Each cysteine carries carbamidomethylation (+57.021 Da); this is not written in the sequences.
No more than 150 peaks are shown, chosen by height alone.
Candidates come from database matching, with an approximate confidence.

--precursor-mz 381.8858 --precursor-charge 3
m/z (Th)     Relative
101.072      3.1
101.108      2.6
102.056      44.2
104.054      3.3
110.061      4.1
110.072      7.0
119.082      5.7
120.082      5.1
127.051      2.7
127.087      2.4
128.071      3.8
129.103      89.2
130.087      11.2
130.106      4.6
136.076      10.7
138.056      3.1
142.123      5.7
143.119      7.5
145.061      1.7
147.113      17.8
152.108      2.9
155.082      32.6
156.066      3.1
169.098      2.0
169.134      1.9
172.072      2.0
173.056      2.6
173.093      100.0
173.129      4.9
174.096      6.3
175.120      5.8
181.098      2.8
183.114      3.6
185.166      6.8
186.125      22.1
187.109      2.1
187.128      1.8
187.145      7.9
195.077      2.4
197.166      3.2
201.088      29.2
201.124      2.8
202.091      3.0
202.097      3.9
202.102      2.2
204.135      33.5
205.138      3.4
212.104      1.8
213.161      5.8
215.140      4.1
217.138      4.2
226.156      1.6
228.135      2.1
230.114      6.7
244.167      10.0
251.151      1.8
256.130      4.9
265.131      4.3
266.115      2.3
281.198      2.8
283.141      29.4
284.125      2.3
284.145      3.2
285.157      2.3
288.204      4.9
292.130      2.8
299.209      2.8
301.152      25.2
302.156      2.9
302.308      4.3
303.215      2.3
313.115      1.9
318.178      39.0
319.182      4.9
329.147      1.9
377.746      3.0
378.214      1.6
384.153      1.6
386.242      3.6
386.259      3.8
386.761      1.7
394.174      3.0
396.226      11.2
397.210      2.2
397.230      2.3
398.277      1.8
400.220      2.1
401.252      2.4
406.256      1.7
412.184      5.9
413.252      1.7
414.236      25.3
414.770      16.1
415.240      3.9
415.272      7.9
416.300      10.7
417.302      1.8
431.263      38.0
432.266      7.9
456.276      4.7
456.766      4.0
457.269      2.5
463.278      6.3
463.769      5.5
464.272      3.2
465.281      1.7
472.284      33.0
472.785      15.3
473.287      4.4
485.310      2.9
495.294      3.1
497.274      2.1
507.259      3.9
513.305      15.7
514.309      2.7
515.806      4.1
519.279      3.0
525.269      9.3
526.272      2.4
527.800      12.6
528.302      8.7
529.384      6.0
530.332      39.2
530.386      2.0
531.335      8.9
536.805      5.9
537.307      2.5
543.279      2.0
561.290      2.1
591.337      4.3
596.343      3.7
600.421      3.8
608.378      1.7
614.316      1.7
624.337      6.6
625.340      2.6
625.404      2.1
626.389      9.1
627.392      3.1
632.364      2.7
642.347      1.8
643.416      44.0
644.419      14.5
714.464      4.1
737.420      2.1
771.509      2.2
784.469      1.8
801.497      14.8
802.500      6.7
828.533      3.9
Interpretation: AEN(deam)GKLVINGK
Est. probability: 0.99
Runners-up: none in contention
Formula: C49H86N14O17
Matched intensity: 66%
Precursor neutral mass: 1142.636 Da
Residues the ladder does not order: none
Assigned peaks: 101.108 imm. K | 102.056 imm. E | 129.103 y_1-18 | 130.087 y_1-17 | 130.106 y_1-18 M+1 | 145.061 int N(deam)G-28 | 147.113 y_1 | 172.072 int NG | 173.056 int N(deam)G | 173.093 a_2 | 174.096 a_2 M+1 | 185.166 int LV-28 | 186.125 y_2-18 | 187.109 y_2-17 | 187.128 y_2-18 M+1 | 201.088 b_2 | 202.091 b_2 M+1 | 204.135 y_2 | 205.138 y_2 M+1 | 213.161 int LV | 228.135 int IN | 285.157 int ING | 299.209 int GKL | 301.152 y_3-17 | 302.156 y_3-17 M+1 | 318.178 y_3 | 319.182 y_3 M+1 | 377.746 y_7-17^2 | 386.259 y_7^2 | 386.761 y_7^2 M+1 | 398.277 int GKLV | 406.256 y_8-17^2 | 413.252 y_4-18 | 414.236 y_4-17 | 414.770 y_8^2 | 415.240 y_4-17 M+1 | 415.272 y_8^2 M+1 | 431.263 y_4 | 432.266 y_4 M+1 | 463.769 y_9-17^2 | 464.272 y_9-17^2 M+1 | 472.284 y_9^2 | 472.785 y_9^2 M+1 | 473.287 y_9^2 M+2 | 513.305 y_5-17 | 514.309 y_5-17 M+1 | 527.800 y_10-18^2 | 528.302 y_10-18^2 M+1 | 530.332 y_5 | 531.335 y_5 M+1 | 536.805 y_10^2 | 537.307 y_10^2 M+1 | 614.316 b_6 | 626.389 y_6-17 | 627.392 y_6-17 M+1 | 643.416 y_6 | 644.419 y_6 M+1 | 771.509 y_7 | 828.533 y_8

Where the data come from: Sample: Bos taurus. The sample: material: in vitro matured oocytes (pool of 200). Digest: trypsin. Acquisition instrument: Q Exactive.